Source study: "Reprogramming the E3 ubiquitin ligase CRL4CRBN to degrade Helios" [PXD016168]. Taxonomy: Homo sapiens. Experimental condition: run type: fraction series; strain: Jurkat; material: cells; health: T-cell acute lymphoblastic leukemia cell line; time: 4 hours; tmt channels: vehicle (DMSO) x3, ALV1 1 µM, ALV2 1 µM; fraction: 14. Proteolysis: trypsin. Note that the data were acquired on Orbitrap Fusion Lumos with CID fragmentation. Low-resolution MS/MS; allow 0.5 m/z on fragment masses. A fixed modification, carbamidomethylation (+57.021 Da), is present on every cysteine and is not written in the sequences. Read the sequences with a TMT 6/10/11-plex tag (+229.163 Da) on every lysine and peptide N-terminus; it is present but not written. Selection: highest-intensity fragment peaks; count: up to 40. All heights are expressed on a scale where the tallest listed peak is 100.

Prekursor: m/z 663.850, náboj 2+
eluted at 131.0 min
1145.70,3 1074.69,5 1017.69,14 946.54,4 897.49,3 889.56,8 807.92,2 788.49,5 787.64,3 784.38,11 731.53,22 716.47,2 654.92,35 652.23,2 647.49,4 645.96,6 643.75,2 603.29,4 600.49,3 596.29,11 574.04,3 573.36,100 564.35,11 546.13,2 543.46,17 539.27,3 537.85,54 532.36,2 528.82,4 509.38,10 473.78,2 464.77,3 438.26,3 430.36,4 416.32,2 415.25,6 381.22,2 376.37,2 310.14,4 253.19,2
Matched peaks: y2 = 253.19 | y3 = 310.14 | y4 = 381.22 | y5 = 438.26 | y6 = 539.27 | y7 = 596.29 | y9 = 784.38 | y10 = 897.49 | b2 = 430.36 | b3 = 543.46 | b4 = 600.49 | b5 = 731.53 | b6 = 788.49 | b7 = 889.56 | b8 = 946.54 | b9 = 1017.69 | b10 = 1074.69 | b11 = 1145.70 | p-18(2+) = 654.92
Matches: {"SIIGMGTGAGAY": "99%"}
Mods: only the fixed ones
Molecular formula: C55[13C]4H96N13[15N]O18S
Theoretical neutral mass: 1325.6852 Da
Matched intensity: 41%
Backbone bonds with an ion: 10 of 11
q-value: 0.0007
From protein: Protein NDRG1 (NDRG1, Q92597)
Location: 133-144
Measured neutral mass: 1325.685 Da
Specificity: one end was not made by the enzyme
Order not fixed by the main ion series: S1-I2